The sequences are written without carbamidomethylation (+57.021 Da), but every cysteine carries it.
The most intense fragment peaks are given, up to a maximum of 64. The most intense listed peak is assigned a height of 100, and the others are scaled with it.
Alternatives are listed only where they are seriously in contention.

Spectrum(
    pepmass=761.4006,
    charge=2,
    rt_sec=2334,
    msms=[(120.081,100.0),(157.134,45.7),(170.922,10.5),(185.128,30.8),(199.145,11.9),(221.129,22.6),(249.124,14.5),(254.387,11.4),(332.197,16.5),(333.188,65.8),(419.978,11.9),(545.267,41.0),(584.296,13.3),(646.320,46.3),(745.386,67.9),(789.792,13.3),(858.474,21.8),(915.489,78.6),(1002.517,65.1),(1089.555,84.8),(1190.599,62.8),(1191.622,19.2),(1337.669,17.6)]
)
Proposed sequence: ALFTSSGIVTPDGTR, 0.99
Formula: C66H108N18O23; Precursor error: +2.1 ppm; Share of listed intensity explained: 90%; Cleavages seen: 10 of 14
Ions assigned: 333.19: y(3)+ | 545.27: y(5)+ | 646.32: y(6)+ | 745.39: y(7)+ | 858.47: y(8)+ | 915.49: y(9)+ | 1002.52: y(10)+ | 1089.56: y(11)+ | 1190.60: y(12)+ | 1337.67: y(13)+ | 185.13: b(2)+ | 332.20: b(3)+ | 157.13: a(2)+ | 221.13: FT-CO internal | 249.12: FT internal | 120.08: imm(F)

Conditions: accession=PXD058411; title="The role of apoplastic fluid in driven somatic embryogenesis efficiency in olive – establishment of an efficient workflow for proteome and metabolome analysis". The specimen is from Olea europaea subsp. europaea. For digestion, trypsin was used. What were the spectra measured on? Orbitrap Exploris 240.